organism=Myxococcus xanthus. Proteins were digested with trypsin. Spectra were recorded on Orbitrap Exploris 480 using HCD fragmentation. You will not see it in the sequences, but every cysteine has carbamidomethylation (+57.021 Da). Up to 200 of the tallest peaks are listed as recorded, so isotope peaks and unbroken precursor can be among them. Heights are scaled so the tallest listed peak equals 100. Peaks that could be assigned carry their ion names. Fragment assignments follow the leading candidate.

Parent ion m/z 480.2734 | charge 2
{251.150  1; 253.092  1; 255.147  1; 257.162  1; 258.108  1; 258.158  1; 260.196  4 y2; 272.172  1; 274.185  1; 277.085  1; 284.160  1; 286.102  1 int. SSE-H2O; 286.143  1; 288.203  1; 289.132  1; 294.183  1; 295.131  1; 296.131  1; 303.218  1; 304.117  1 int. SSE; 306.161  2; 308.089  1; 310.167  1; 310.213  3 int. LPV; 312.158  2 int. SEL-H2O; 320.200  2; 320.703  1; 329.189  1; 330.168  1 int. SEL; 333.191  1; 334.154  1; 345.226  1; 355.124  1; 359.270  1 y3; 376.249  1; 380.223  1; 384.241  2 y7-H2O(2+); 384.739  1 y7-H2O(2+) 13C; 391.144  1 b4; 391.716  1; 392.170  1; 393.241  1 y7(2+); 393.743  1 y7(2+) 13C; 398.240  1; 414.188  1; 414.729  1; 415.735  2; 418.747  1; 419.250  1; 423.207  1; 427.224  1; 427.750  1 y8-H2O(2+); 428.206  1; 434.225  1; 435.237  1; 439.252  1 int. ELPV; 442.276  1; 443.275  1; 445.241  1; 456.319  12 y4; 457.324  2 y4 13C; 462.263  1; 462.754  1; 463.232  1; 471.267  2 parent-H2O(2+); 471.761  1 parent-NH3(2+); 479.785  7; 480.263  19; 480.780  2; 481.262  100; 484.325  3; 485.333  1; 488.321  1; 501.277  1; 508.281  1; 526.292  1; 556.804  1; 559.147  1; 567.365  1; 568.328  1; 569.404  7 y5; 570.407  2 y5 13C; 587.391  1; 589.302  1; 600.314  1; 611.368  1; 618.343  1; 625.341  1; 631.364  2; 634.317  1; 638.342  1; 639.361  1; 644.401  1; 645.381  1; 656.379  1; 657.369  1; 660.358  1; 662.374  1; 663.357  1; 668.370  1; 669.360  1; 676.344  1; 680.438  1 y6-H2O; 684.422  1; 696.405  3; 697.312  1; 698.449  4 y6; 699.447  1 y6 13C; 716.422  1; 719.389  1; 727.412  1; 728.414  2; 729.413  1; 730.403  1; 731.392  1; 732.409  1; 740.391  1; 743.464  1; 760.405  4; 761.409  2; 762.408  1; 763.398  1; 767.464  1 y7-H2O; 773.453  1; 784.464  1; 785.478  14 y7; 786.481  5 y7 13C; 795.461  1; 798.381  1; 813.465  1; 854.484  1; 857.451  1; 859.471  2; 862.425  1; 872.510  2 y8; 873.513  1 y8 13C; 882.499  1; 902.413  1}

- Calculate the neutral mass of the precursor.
  The calculation (m/z − 1.00728) × 2 returns 958.532 Da.

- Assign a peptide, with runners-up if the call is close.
  1. SSSELPVLK: near certain, 99%

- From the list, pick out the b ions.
  b4.

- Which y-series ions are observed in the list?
  y2, y3, y4, y5, y6, y7 and y8.